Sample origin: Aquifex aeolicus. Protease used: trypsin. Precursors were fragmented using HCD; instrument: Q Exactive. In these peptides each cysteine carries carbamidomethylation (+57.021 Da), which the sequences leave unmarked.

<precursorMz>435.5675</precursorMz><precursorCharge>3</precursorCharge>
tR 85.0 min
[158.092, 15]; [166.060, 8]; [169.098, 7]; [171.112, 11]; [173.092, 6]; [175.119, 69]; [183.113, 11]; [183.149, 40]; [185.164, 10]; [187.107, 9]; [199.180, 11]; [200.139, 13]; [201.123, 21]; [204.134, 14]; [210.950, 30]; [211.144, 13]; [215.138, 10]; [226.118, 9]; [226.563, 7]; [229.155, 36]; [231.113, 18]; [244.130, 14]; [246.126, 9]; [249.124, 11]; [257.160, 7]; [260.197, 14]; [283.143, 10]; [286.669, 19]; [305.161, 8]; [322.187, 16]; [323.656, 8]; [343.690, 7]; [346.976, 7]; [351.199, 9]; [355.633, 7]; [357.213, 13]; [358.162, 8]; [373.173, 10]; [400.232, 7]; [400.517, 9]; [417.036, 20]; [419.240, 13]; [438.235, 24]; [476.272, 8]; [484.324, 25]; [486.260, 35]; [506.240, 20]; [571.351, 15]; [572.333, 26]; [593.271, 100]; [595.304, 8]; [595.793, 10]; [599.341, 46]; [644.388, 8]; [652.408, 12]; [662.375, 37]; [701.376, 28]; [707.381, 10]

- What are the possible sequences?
    KDEILISAMER, 99%

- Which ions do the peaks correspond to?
  m/z 158.092: y1-NH3
m/z 175.119: y1
m/z 226.118: b2-H2O
m/z 244.130: b2
m/z 358.162: DEI internal
m/z 373.173: b3
m/z 400.232: b7^2
m/z 486.260: b4
m/z 506.240: y4
m/z 593.271: y5
m/z 599.341: b5

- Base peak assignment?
  At m/z 593.271 the ion is y5, which denotes the last 5 residues (SAMER), charge 1+.

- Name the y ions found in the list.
  y1, y4 and y5.

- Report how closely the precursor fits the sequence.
  The expected m/z is 435.5675, making the error +0.1 ppm.